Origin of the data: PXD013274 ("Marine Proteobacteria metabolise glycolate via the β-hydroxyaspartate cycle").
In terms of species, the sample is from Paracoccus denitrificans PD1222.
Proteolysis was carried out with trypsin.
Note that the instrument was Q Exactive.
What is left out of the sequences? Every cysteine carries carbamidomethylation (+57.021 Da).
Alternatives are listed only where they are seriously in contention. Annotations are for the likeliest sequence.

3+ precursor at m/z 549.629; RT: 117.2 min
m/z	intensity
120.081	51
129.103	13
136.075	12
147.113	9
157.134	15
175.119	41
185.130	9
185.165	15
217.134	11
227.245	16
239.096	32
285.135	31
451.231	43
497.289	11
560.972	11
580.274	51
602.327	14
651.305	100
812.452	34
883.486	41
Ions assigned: 120.081 (Imm-F) | 157.134 (internal-AL-CO) | 175.119 (y1) | 185.130 (internal-AL) | 185.165 (a2) | 285.135 (internal-FH) | 451.231 (y3) | 497.289 (b4) | 580.274 (y4) | 651.305 (y5) | 812.452 (b7) | 883.486 (b8)
Top candidate: LVFHIMAALAEFER
Probability correct: 0.99
Elemental formula: C77H119N19O19S | Intensity explained: 79% | Bond coverage: 7 of 13 | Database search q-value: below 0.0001 | Order not fixed by the main ion series: L1-H4, I5-A7, F12-E13